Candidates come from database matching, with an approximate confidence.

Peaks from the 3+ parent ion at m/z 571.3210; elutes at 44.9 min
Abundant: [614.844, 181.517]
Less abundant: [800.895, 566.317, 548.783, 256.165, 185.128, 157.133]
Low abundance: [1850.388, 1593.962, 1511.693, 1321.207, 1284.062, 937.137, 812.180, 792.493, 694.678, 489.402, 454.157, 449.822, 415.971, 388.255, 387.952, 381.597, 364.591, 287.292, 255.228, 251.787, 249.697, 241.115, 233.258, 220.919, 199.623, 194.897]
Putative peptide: ALALDPPDQPAVHVLR
Estimated confidence: 90%
Modifications: none; Elemental formula: C77H126N22O22; Calculated monoisotopic mass: 1710.9417 Da; Bond coverage: 4 of 15; Neutral mass: 1710.941 Da
Interpreted peaks:
614.844,y11++
256.165,b3
185.128,b2
566.317,y10++
157.133,a2

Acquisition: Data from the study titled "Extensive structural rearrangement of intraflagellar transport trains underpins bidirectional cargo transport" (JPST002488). Sampled organism(s): Chlamydomonas reinhardtii. The study determines the structure of retrograde intraflagellar transport trains in Chlamydomonas cilia using cryo-electron tomography and in situ cross-linking mass spectrometry. Cilia from a temperature-sensitive dynein-2 mutant, shifted to the restrictive temperature to enrich retrograde trains, were cross-linked with DSSO during deciliation. Size-exclusion fractions of the digest were analysed by LC-MS in two independent preparations. The sample: strain: CC-4422 (dhc1b-3, mt+); genotype: dhc1b-3 temperature-sensitive dynein-2 heavy chain mutant; material: cilia; treatment: 34 °C for 10 hours, in situ DSSO cross-linking; medium: Tris-acetate-phosphate (TAP); extract: DSSO cross-linked peptides, size exclusion chromatography fraction; fraction: SEC C4. The proteins were cleaved with trypsin. Instrument | Orbitrap Eclipse.